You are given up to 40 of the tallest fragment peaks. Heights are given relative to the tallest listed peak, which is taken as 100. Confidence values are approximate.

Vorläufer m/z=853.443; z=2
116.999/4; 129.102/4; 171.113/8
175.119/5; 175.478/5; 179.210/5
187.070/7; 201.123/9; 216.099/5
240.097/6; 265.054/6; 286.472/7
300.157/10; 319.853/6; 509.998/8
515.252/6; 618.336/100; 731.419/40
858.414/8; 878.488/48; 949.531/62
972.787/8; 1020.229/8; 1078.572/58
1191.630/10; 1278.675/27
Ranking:
#1 LGEQSLEAFLPAFQR (prob. 90%)
Modified residues: none | Elemental formula: C78H120N20O23 | Share of listed intensity explained: 84% | Order not shown by the fragments: L1-G2, P11-Q14
Annotated peaks: [(171.113, "b(2)"), (175.119, "y(1)"), (187.070, "int(GE)"), (201.123, "int(SL)"), (216.099, "int(QS)"), (300.157, "b(3)"), (515.252, "b(5)"), (618.336, "y(5)"), (731.419, "y(6)"), (878.488, "y(7)"), (949.531, "y(8)"), (1078.572, "y(9)"), (1191.630, "y(10)"), (1278.675, "y(11)")]

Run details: The sample derives from Homo sapiens. Fragmentation was done with HCD.